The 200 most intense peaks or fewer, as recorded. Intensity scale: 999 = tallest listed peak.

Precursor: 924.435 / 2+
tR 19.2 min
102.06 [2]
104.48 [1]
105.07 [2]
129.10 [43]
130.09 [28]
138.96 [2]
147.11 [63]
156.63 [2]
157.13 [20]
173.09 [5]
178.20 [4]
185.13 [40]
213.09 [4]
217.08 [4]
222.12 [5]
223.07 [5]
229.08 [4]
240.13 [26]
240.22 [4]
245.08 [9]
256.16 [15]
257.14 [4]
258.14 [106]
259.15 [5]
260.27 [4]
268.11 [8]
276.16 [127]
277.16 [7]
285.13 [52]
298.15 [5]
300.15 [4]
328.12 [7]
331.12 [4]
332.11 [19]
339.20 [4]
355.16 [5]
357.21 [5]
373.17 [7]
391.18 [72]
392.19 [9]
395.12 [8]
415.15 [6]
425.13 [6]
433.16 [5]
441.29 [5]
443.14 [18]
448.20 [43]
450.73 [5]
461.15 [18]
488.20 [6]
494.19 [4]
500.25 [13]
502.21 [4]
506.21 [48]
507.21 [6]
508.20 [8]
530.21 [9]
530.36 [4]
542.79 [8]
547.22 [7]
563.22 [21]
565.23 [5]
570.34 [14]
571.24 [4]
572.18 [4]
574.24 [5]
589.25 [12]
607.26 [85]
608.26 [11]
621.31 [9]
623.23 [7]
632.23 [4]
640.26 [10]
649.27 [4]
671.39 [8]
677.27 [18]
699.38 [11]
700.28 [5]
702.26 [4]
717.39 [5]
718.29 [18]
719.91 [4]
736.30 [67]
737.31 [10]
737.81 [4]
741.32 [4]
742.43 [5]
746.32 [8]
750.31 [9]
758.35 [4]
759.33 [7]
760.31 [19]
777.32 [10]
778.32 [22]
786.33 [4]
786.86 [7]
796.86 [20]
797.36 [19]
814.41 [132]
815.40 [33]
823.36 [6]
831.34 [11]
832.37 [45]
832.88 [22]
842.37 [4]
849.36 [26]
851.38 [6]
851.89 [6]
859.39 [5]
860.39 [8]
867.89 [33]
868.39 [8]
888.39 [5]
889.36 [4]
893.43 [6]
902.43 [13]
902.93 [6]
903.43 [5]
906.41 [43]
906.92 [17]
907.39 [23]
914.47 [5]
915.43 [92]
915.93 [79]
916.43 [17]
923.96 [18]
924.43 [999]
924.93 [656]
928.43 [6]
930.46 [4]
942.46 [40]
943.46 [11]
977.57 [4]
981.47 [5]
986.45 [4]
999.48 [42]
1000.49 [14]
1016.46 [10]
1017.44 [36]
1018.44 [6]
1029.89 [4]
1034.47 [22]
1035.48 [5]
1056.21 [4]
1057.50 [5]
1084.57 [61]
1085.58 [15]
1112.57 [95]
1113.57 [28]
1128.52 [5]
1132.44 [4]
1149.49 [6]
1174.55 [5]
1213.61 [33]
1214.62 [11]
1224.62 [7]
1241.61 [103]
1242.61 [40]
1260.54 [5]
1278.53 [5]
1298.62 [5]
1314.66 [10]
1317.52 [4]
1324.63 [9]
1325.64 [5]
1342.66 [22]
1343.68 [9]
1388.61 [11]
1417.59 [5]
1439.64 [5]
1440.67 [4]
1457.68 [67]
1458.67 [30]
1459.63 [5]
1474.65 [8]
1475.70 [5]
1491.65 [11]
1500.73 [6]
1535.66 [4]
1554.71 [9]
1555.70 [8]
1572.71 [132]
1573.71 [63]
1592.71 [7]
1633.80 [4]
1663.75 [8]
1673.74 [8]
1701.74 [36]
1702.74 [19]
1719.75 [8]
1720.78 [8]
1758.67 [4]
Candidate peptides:
- LAATGREDQGIETDDEK - 0.99
Formula: C74H122N22O33
Matched peaks:
  147.11 y1
  276.16 y2
  391.18 y3
  506.21 y4
  607.26 y5
  736.30 y6
  906.41 y8
  1034.47 y9
  1149.49 y10
  1278.53 y11
  1491.65 y13
  746.32 y13(2+)
  1592.71 y14
  796.86 y14(2+)
  1663.75 y15
  832.37 y15(2+)
  867.89 y16(2+)
  185.13 b2
  256.16 b3
  357.21 b4
  570.34 b6
  699.38 b7
  814.41 b8
  942.46 b9
  999.48 b10
  500.25 b10(2+)
  1112.57 b11
  1241.61 b12
  621.31 b12(2+)
  1342.66 b13
  1457.68 b14
  1572.71 b15
  786.86 b15(2+)
  1701.74 b16
  851.38 b16(2+)
  129.10 y1-H2O
  130.09 y1-NH3
  258.14 y2-H2O
  373.17 y3-H2O
  488.20 y4-H2O
  589.25 y5-H2O
  718.29 y6-H2O
  888.39 y8-H2O
  1016.46 y9-H2O
  1017.44 y9-NH3
  823.36 y15-H2O(2+)
  339.20 b4-H2O
  981.47 b10-H2O
  1440.67 b14-NH3
  1554.71 b15-H2O
  842.37 b16-H2O(2+)
  157.13 a2
  914.47 a9
  1084.57 a11
  1213.61 a12
  1314.66 a13
  915.43 parent-H2O(2+)
  924.43 parent(2+)
  173.09 int AT
  217.08 int TD
  245.08 int ED
  332.11 int TDD
  461.15 int ETDD
  102.06 immonium E
  259.15 y2-H2O 13C
  277.16 y2 13C
  392.19 y3 13C
  507.21 y4 13C
  608.26 y5 13C
  737.31 y6 13C
  797.36 y14(2+) 13C
  815.40 b8 13C
  832.88 y15(2+) 13C
  868.39 y16(2+) 13C
  915.93 parent-H2O(2+) 13C
  916.43 parent-H2O(2+) 13C2
  924.93 parent(2+) 13C
  943.46 b9 13C
  1000.49 b10 13C
  1018.44 y9-NH3 13C
  1035.48 y9 13C
  1085.58 a11 13C
  1113.57 b11 13C
  1214.62 a12 13C
  1242.61 b12 13C
  1343.68 b13 13C
  1555.70 b15-H2O 13C
  1573.71 b15 13C
  1702.74 b16 13C

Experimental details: Experimental condition: run type: standard. MS/MS fragmentation: HCD. No biological sample was used; the peptides were synthesised.